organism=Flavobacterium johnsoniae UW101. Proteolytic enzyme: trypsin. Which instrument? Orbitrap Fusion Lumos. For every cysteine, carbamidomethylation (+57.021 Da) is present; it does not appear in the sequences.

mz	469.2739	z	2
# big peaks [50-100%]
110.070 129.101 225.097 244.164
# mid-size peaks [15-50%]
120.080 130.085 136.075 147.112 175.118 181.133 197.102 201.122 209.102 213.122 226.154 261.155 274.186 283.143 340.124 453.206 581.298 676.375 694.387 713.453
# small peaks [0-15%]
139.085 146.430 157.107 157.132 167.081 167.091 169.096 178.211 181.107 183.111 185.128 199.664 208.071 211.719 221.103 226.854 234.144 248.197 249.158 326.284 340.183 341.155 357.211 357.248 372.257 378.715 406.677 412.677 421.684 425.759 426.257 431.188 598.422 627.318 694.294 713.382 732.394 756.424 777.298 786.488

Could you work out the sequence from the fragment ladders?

Neutral mass 936.533 Da (precursor m/z 469.2739, 2+).

The y series goes from the C-terminus, and its starting value is water plus a proton (19.018):
y1 147.112: +128.094 = K
y2 244.164: +97.052 = P
y3 357.248: +113.084 = L/I
y5 598.422: +241.174 = a gap that fits K + L/I (order open)
y6 713.453: +115.031 = D
Beyond the last y ion, up to the whole peptide (MH+): 224.09 = a gap that fits H + S (order open)

Beginning at a proton (1.007), read the b ions from the N-terminus:
b2 225.097: +224.090 = a gap that fits H + S (order open)
b3 340.124: +115.027 = D
b4 453.206: +113.082 = L/I
b5 581.298: +128.092 = K
b6 694.387: +113.089 = L/I
Remainder from the last b ion to MH+ minus water: 225.14 = a gap that fits K + P (order open)

These singly charged ions give only part of the sequence: (224.090 Da)DLKLPK. L stands for leucine or isoleucine, which have the same mass.

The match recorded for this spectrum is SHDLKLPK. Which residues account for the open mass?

SH weighs 224.091, for the gap of 224.090.
Calculated mass 936.539 Da; observed 936.533 Da.

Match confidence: confident, 99%
Ion assignments: immonium H (110.070); y1-H2O (129.101); y1-NH3 (130.085); y1 (147.112); a2 (197.102); b2 (225.097); y2-H2O (226.154); y2 (244.164); b3 (340.124); int. DLK (357.211); y3 (357.248); y7 2+ (425.759); y7 2+ M+1 (426.257); b4 (453.206); b5 (581.298); y5 (598.422); b6-H2O (676.375); b6 (694.387); y6 (713.453)